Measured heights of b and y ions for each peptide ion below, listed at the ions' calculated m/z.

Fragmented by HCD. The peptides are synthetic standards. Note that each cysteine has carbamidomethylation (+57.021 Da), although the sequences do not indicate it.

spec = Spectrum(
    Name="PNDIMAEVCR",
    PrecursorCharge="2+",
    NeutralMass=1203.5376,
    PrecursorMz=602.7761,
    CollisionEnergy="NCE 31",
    MZ=[175.1190,212.1030,327.1299,335.1496,434.2180,440.2140,563.2606,634.2977,642.2916,765.3382,771.3342,870.4026,878.4222,993.4492,1107.4922],
    height=[30.5,40.6,91.5,7.5,14.3,23.0,17.9,61.6,2.7,100.0,0.7,0.7,26.8,41.7,41.5],
    annotation=["y1","b2","b3","y2","y3","b4","y4","y5","b6","y6","b7","b8","y7","y8","y9"]
)

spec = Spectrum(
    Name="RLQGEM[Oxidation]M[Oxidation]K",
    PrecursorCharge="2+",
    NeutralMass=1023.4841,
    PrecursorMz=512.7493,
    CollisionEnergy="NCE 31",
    MZ=[147.1128,270.1924,292.6612,294.1482,366.1789,398.2510,441.1836,455.2725,570.2262,584.3151,627.2477,731.3505,868.3903,878.3859],
    height=[92.4,47.4,8.8,43.0,31.2,70.4,32.0,21.0,3.3,100.0,6.1,63.4,1.9,26.2],
    annotation=["y1","b2","b5^2","y2","b6^2","b3","y3","b4","y4","b5","y5","b6","y7","b7"]
)

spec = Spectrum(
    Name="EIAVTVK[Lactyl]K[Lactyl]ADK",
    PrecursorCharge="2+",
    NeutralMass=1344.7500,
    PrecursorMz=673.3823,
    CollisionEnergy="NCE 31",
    MZ=[147.1128,243.1339,262.1397,314.1711,333.1768,416.7424,467.2662,516.8004,533.2930,552.3190,733.4091,933.5251,1032.5935,1103.6306],
    height=[7.3,40.7,9.0,42.6,6.9,3.0,11.4,1.5,20.8,0.4,31.8,100.0,21.4,31.3],
    annotation=["y1","b2","y2","b3","y3","y6^2","y7^2","y8^2","y4","y9^2","y5","y7","y8","y9"]
)

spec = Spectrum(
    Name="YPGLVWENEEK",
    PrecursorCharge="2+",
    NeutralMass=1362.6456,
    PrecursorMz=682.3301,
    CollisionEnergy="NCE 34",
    MZ=[147.1128,261.1234,276.1554,318.1448,405.1980,431.2289,519.2409,530.2973,600.7984,648.2835,716.3766,834.3629,933.4312,959.4622,1046.5153,1088.5048,1103.5367,1200.5895,1217.5474],
    height=[25.5,15.5,14.8,25.8,5.6,10.2,29.2,7.5,41.4,27.0,1.6,100.0,62.2,2.8,18.4,2.6,69.6,15.8,1.7],
    annotation=["y1","b2","y2","b3","y3","b4","y4","b5","y10^2","y5","b6","y6","y7","b8","y8","b9","y9","y10","b10"]
)

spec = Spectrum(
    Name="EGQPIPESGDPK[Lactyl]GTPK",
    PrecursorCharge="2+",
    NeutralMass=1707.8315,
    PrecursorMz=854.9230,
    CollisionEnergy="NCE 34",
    MZ=[147.1128,187.0713,244.1656,315.1299,345.2133,402.2347,412.1827,525.2667,592.7933,602.3508,699.4036,838.3941,871.4520,958.4840,1087.5266,1184.5793,1297.6635,1394.7162],
    height=[5.5,1.8,7.2,19.9,2.7,1.7,9.8,6.5,30.8,1.9,59.8,3.0,4.5,13.5,5.6,100.0,2.8,16.0],
    annotation=["y1","b2","y2","b3","y3","y4","b4","b5","y11^2","y5","y6","b8","y8","y9","y10","y11","y12","y13"]
)

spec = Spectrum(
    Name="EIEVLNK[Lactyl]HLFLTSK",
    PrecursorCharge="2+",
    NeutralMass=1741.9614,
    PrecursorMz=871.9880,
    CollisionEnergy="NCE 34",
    MZ=[147.1128,234.1448,243.1339,335.1925,372.1765,448.2766,471.2449,523.3057,584.3290,595.3450,636.8691,686.4034,708.4291,755.4192,845.4880,1035.5469,1045.6040,1148.6310,1159.6470,1272.7311,1371.7994,1500.8420],
    height=[58.5,75.8,100.0,72.9,100.0,35.9,33.6,9.1,5.5,52.1,7.7,5.8,44.3,16.5,58.6,22.3,27.2,17.9,44.9,49.2,9.9,17.7],
    annotation=["y1","y2","b2","y3","b3","y4","b4","y8^2","b5","y5","y10^2","y11^2","y6","b12^2","y7","b8","y8","b9","y9","y10","y11","y12"]
)